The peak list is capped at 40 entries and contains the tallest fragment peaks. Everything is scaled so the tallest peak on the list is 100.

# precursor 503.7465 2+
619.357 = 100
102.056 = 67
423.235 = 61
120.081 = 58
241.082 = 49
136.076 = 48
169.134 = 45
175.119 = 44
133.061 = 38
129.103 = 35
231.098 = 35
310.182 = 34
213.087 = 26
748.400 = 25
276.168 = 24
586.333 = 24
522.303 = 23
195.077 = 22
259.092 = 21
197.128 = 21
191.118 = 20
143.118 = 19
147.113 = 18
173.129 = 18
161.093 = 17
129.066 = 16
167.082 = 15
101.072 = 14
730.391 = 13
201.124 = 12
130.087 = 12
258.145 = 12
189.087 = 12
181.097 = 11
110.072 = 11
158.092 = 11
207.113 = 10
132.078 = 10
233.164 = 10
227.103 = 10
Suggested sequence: EEEPVFTR
Match confidence: 0.99
Bonds covered: 6 of 7 | Protein: Protein PRRC2C (PRRC2C, Q9Y520) | Measured neutral mass: 1005.478 Da
Identified fragments: 102.056 a1 | 120.081 Imm-F | 158.092 y1-NH3 | 169.134 internal-PV-CO | 175.119 y1 | 197.128 internal-PV | 227.103 internal-EP | 231.098 a2 | 241.082 b2-H2O | 259.092 b2 | 276.168 y2 | 310.182 y5^2+ | 423.235 y3 | 522.303 y4 | 619.357 y5 | 730.391 y6-H2O | 748.400 y6

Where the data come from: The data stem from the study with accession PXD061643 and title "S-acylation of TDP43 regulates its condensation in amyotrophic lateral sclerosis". Sample from Homo sapiens. Experimental condition: strain: SH-SY5Y; material: cells; genotype: TurboID-TDP43 wild type; extract: streptavidin pull-down. The sample was digested using trypsin. The spectra come from Q Exactive, and fragmentation was by HCD.